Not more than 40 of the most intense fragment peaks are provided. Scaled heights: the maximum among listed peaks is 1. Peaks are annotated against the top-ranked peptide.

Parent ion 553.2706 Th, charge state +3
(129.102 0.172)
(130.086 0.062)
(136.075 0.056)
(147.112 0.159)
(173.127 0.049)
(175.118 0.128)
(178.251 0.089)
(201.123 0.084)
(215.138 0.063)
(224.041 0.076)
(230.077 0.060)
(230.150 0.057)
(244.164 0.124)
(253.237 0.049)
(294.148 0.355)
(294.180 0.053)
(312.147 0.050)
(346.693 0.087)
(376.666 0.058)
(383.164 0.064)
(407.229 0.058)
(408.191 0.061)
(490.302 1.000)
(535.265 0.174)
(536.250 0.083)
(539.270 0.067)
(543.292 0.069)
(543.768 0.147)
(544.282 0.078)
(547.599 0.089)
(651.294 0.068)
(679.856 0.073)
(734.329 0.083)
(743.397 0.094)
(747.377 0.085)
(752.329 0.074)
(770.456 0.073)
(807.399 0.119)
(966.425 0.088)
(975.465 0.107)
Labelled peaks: 147.112 y1 +K; 346.693 y5 2+; 807.399 y6 +D; 230.077 b2 +DN; 651.294 b6; 752.329 b7 +T; 376.666 b7 2+; 966.425 b9 +VD; 129.102 y1-H2O; 130.086 y1-NH3; 743.397 y6-CH4SO; 734.329 b7-H2O; 547.599 p-NH3 3+
Shortlist:
- DNAHNVTVDLEM(ox)RK	0.90
Chemical formula: C67H112N22O25S
Calculated monoisotopic mass: 1656.7890 Da
Share of listed intensity explained: 26%
Cleavages seen: 6 of 13
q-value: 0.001

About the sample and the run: The sample: organism: Saccharomyces cerevisiae. Proteins were digested with trypsin. Fragmentation technique: HCD.